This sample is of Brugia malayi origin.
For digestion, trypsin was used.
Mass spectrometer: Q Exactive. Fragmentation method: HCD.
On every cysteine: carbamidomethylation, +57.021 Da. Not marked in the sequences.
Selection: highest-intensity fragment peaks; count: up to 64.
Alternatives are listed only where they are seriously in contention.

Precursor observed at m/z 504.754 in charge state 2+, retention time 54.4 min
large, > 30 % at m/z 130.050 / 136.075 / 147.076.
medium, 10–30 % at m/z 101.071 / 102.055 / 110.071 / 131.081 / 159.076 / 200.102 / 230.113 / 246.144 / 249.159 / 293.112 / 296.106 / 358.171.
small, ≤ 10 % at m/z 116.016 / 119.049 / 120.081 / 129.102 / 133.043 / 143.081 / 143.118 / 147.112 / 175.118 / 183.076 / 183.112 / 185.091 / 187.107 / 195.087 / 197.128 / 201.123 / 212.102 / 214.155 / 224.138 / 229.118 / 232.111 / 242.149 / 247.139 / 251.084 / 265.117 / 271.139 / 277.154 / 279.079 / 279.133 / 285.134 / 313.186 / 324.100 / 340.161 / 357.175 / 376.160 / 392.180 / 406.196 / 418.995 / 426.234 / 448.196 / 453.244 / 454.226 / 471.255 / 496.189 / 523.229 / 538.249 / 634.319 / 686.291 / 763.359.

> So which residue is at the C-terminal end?
Glutamine, written Q.

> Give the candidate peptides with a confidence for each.
SAAQLYEVQ [0.99]

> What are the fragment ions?
147.08 -> y1 | 246.14 -> y2 | 538.25 -> y4 | 159.08 -> b2 | 230.11 -> b3 | 358.17 -> b4 | 471.26 -> b5 | 634.32 -> b6 | 763.36 -> b7 | 130.05 -> y1-NH3 | 229.12 -> y2-NH3 | 357.18 -> y3-H2O | 212.10 -> b3-H2O | 340.16 -> b4-H2O | 453.24 -> b5-H2O | 454.23 -> b5-NH3 | 131.08 -> a2 | 143.08 -> AA internal | 200.10 -> AQ internal | 214.16 -> QL-CO internal | 242.15 -> QL internal | 249.16 -> LY-CO internal | 265.12 -> YE-CO internal | 271.14 -> AAQ internal | 277.15 -> LY internal | 293.11 -> YE internal | 313.19 -> AQL internal | 392.18 -> YEV internal | 406.20 -> LYE internal | 101.07 -> Q immonium | 102.06 -> E immonium | 136.08 -> Y immonium

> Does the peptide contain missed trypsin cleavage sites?
No, none.

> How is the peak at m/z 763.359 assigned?
For m/z 763.359, the assignment is b7: the first 7 residues (SAAQLYE), charge 1+.

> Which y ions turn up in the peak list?
y1, y2 and y4.

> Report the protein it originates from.
L-lactate dehydrogenase (Bma-ldh-1, A0A0I9N7Y1), residues 338 to 346.